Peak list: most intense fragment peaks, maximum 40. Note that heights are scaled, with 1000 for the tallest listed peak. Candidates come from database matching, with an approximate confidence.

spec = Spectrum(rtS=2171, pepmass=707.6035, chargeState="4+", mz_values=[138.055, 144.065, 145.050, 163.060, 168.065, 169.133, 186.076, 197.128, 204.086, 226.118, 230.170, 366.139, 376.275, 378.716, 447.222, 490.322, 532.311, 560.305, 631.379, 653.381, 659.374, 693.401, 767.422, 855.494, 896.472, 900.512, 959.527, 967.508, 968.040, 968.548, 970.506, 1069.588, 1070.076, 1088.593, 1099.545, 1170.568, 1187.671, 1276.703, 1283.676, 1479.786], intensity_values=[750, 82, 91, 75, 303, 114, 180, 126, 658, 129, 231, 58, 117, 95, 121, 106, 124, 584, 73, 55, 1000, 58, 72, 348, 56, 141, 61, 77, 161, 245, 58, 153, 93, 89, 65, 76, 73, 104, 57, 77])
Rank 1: (tmt)-C(cam)GLVPVLAENYN(HexNAc2Hex3)K(tmt) (90%)
Molecular formula: C115[13C]8H201N21[15N]2O49S
Error: -0.9 ppm
Share of listed intensity explained: 83%
Cleavages seen: 10 of 12
From protein: Serotransferrin (TF, P02787)
Protein positions: 421-433
Labelled peaks:
* 659.374 = b4
* 138.055 = ox HexNAc fragment
* 204.086 = ox HexNAc
* 560.305 = b3
* 855.494 = b6
* 168.065 = ox HexNAc-2H2O
* 968.548 = Y0++ M+1
* 230.170 = whole tag
* 186.076 = ox HexNAc-H2O
* 968.040 = Y0++
* 1069.588 = Y1++
* 197.128 = internal-VP
* 532.311 = a3
* 447.222 = b2
* 376.275 = y1
* 169.133 = internal-VP-CO
* 490.322 = y2
* 1276.703 = y9
* 144.065 = ox HexNAc fragment
* 967.508 = y6
* 631.379 = a4
* 767.422 = y4
* 366.139 = ox HexHexNAc
* 896.472 = y5
* 653.381 = y3

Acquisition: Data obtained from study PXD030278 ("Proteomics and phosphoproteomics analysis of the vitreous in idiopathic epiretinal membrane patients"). Sample origin: Homo sapiens. Recorded for this sample: material: vitreous humor. Cleavage enzyme: trypsin. The measurements used Orbitrap Exploris 480 as the mass spectrometer and HCD for fragmentation.